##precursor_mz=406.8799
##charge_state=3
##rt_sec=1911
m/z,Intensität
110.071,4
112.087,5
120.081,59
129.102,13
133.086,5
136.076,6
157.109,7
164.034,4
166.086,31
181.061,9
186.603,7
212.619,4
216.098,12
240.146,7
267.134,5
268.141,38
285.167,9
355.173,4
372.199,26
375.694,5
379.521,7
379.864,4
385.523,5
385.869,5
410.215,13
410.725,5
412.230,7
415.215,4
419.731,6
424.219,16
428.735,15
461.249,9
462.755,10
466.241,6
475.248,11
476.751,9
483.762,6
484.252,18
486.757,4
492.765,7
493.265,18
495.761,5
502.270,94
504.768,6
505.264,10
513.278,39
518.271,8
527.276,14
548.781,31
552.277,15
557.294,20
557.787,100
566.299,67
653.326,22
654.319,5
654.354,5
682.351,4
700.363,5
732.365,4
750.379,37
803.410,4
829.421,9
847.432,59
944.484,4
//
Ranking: {"SQRPPTRETF": "secure"}
PTMs: none
Formula: C52H83N17O17
Mass error: +2.1 ppm
Cleavages seen: 8 of 9
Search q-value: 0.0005
Protein: Phosphoinositide 3-kinase adapter protein 1 (PIK3AP1, Q6ZUJ8)
Species: Homo sapiens
Measured neutral mass: 1217.618 Da
Stretches of unproven order: S1-Q2
Identified fragments: R-NH3 immonium 112.087, F immonium 120.081, y1 166.086, b3++ 186.603, b2 216.098, y2 267.134, internal QR 285.167, b3-NH3 355.173, b3 372.199, y6++ 375.694, b7++ 412.230, y7-H2O++ 415.215, y7++ 424.219, b8++ 476.751, internal PTRE 484.252, y8-H2O++ 493.265, y8++ 502.270, b9-H2O++ 518.271, b9++ 527.276, y4 552.277, y9-H2O++ 557.294, y9-NH3++ 557.787, b5 566.299, y5 653.326, internal PPTRET 682.351, y6-H2O 732.365, y6 750.379, y7-H2O 829.421, y7 847.432

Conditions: The sample under study is from Homo sapiens. Conditions of this sample: extract: HLA-I bound peptides (immunoprecipitation). The peptides were measured without protease digestion. Fragmentation by HCD; spectra measured on Orbitrap Fusion Lumos.